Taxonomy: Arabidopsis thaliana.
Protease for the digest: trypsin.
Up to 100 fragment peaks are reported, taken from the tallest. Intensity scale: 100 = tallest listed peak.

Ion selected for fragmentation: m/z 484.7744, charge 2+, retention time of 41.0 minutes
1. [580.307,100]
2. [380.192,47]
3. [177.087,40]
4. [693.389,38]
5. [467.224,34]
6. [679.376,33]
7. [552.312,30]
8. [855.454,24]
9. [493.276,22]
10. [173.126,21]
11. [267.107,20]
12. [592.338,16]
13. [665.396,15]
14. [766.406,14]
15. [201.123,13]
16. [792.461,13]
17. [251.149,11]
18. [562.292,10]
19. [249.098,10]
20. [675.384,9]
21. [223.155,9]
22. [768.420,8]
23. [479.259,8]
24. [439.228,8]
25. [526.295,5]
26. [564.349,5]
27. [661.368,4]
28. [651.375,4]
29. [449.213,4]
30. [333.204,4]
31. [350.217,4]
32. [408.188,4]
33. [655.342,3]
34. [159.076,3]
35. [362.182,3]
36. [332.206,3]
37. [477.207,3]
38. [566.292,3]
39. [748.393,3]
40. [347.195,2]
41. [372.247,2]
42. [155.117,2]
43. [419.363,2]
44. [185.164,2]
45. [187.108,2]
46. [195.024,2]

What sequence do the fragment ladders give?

Precursor neutral mass is 967.534 Da (m/z 484.7744, charge state 2+).

Reading from the C-terminal end, the y series starts at water plus a proton (19.018):
y2 177.087: +158.069 = a gap that could be A + S, or G + T
y ion 526.295: +349.208 = an unread stretch
y ion 655.342: +129.047 = E
y ion 768.420: +113.078 = L/I
y ion 855.454: +87.034 = S
Step from the last y ion to MH+: 113.09 = L/I

b fragments, read from the N-terminus, starting with one proton (1.007):
b2 201.123: +200.116 = a gap that could be L/I + S, or T + V
b ion 580.307: +379.184 = an unread stretch
b ion 693.389: +113.082 = L/I
b ion 792.461: +99.072 = V
Remainder from the last b ion to MH+ minus water: 158.07 = a gap that could be A + S, or G + T

Across the two ladders, b 580.307 to the complement of y 526.295: 137.05 = H

From these steps alone: LSLEHLV[158.069]. L stands for leucine or isoleucine, which have the same mass.

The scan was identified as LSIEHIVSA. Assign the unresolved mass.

Gap 158.069 -> SA (158.069)
Its calculated mass is 967.534 Da, and the precursor gives 967.534.

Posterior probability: 0.99
Peak identities: y2 at 177.09, y5 at 526.30, y6 at 655.34, y7 at 768.42, y8 at 855.45, b2 at 201.12, b5 at 580.31, b6 at 693.39, b6++ at 347.20, b7 at 792.46, y2-H2O at 159.08, b5-H2O at 562.29, b6-H2O at 675.38, a2 at 173.13, a5 at 552.31, a6 at 665.40, VS internal at 187.11, HI-CO internal at 223.16, EH-H2O internal at 249.10, HI internal at 251.15, EH internal at 267.11, HIV internal at 350.22, IEH-H2O internal at 362.18, IEH internal at 380.19, SIEH internal at 467.22, EHIV internal at 479.26, IEHI internal at 493.28